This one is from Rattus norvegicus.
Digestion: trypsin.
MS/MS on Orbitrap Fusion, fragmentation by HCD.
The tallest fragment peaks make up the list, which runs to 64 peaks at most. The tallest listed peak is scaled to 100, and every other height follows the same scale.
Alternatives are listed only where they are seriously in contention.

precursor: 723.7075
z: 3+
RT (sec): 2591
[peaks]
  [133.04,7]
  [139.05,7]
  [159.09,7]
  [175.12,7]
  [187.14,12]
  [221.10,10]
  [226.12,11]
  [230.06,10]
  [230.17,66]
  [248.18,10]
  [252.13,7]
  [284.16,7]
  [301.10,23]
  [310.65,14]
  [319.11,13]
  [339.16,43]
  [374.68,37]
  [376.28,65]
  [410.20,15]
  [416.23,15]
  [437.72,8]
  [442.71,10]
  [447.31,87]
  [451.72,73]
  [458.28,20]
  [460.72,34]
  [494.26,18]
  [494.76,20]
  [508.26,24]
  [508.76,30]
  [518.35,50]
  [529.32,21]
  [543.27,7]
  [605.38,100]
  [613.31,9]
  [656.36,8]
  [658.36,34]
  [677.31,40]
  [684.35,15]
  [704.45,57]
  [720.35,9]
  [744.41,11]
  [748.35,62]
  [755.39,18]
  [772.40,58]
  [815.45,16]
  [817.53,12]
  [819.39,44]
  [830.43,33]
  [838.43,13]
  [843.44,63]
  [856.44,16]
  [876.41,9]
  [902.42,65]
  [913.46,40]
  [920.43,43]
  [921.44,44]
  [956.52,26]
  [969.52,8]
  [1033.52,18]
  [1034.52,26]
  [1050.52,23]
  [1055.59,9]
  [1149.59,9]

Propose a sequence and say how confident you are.
- [TMT6plex]-LDAENAIVHM[Oxidation]GGQWLGGR (0.99)

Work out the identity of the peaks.
159.09 -> W immonium, 175.12 -> y1, 230.17 -> whole tag, 458.28 -> b2, 529.32 -> b3, 658.36 -> b4, 744.41 -> a5, 772.40 -> b5, 815.45 -> a6, 830.43 -> y8, 843.44 -> b6, 913.46 -> y9-64, 956.52 -> b7, 1050.52 -> y10-64, 1055.59 -> b8, 1149.59 -> y11-64

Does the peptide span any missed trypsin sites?
No missed cleavages.

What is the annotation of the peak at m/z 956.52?
The ion b7 accounts for m/z 956.52: the first 7 residues (LDAENAI), charge 1+.

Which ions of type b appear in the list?
b2, b3, b4, b5, b6, b7 and b8.